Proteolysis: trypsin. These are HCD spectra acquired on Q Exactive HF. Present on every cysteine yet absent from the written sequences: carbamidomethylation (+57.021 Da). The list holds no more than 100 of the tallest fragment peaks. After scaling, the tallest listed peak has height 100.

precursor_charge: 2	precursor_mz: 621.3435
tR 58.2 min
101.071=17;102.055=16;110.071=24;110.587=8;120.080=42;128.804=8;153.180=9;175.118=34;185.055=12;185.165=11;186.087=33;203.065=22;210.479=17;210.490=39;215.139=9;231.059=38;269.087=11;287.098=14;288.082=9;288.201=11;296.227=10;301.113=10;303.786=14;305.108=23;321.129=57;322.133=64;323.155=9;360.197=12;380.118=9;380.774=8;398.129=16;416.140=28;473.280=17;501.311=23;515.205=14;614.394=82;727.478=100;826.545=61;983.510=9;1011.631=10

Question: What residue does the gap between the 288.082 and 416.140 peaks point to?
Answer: Taking the difference yields 128.058, in agreement with glutamine (Q), residue mass 128.059.

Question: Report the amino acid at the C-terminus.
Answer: The residue is arginine (R).

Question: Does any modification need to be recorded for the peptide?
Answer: No, nothing to report.

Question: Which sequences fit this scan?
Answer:
* DDGQVILNVIR: 0.99

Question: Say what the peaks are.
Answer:
m/z 101.071: immonium Q
m/z 175.118: y1
m/z 186.087: internal GQ
m/z 203.065: a2
m/z 231.059: b2
m/z 288.082: b3
m/z 288.201: y2
m/z 301.113: internal DGQ
m/z 398.129: b4-H2O
m/z 416.140: b4
m/z 501.311: y4
m/z 515.205: b5
m/z 614.394: y5
m/z 727.478: y6
m/z 826.545: y7
m/z 1011.631: y9